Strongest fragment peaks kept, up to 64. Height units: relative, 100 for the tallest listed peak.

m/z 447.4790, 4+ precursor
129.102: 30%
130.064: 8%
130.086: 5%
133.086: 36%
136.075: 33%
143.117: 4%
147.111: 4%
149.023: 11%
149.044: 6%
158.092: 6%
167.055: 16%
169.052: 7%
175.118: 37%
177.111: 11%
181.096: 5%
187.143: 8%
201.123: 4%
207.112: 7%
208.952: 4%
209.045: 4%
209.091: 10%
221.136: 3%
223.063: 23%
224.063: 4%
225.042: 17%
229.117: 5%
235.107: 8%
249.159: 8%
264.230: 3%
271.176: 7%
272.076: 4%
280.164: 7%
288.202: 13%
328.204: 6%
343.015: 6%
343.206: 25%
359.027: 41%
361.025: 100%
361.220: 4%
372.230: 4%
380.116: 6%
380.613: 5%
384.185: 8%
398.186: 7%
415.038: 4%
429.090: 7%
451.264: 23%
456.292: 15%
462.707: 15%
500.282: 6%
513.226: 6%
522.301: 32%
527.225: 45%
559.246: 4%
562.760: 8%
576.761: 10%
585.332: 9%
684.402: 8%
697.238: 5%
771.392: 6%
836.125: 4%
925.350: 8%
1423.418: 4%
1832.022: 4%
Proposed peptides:
1. KVDEGEHEEVLAYLR [very strong]
Modifications: none; Elemental formula: C78H123N21O27; Share of listed intensity explained: 29%; Bonds covered: 8 of 14; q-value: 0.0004; Organism: Nitrospira moscoviensis; Precursor neutral mass: 1785.887 Da; Residues the ladder does not order: K1-H7
Fragment assignments: 175.118 [y1]; 288.202 [y2]; 451.264 [y3]; 522.301 [y4]; 398.186 [b7 2+]; 462.707 [b8 2+]; 527.225 [b9 2+]; 576.761 [b10 2+]; 158.092 [y1-NH3]; 271.176 [y2-NH3]; 136.075 [imm(Y)]

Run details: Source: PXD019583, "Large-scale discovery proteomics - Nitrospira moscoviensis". The sample was prepared from Nitrospira moscoviensis. Sample conditions: run type: fraction series; strain: M-1; genome: NZ_CP011801.1; material: cells; medium: NOB mineral salts medium with nitrite; setting: membrane bioreactor, steady state; extract: soluble protein fraction, high pH reversed-phase fractionated; fraction: high pH fraction 3. Proteolytic enzyme: trypsin. For these measurements the instrument was Q Exactive.